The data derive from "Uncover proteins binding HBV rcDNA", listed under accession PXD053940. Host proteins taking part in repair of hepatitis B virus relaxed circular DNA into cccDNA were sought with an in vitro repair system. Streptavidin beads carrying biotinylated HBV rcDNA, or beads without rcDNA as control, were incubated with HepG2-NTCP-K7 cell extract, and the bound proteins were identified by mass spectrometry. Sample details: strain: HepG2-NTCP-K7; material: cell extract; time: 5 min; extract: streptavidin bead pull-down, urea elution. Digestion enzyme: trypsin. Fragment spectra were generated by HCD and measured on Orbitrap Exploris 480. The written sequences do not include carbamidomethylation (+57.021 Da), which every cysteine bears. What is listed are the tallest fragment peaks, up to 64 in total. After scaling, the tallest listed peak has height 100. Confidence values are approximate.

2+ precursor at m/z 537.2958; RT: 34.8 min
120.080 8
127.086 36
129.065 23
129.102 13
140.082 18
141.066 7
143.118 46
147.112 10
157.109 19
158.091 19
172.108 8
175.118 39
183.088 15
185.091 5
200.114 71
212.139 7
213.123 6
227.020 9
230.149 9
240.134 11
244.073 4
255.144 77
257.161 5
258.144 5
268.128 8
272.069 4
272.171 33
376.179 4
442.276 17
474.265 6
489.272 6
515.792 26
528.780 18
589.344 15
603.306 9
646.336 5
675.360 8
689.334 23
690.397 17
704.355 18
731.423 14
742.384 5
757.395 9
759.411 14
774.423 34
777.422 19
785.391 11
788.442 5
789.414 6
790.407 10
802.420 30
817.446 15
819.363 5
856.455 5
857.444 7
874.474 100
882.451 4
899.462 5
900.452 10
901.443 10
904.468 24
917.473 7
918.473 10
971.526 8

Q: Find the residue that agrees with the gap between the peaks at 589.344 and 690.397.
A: The spacing of 101.053 matches threonine (T), whose residue mass is 101.048.

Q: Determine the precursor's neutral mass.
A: Result 1072.577 Da; calc: (m/z − 1.00728) × 2.

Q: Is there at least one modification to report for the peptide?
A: Modified: yes (carbamylation on the N-terminus).

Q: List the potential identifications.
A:
* (carb)-RPSTFGIPR, probable, 90%

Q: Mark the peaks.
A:
120.080,imm F
157.109,y1-H2O
158.091,y1-NH3
175.118,y1
185.091,PS internal
200.114,b1
255.144,y2-NH3
272.171,y2
442.276,y4
528.780,parent-NH3²⁺
589.344,y5
689.334,b6
690.397,y6
759.411,y7-H2O
774.423,a7
777.422,y7
785.391,b7-NH3
802.420,b7
857.444,y8-NH3
874.474,y8
882.451,b8-NH3
899.462,b8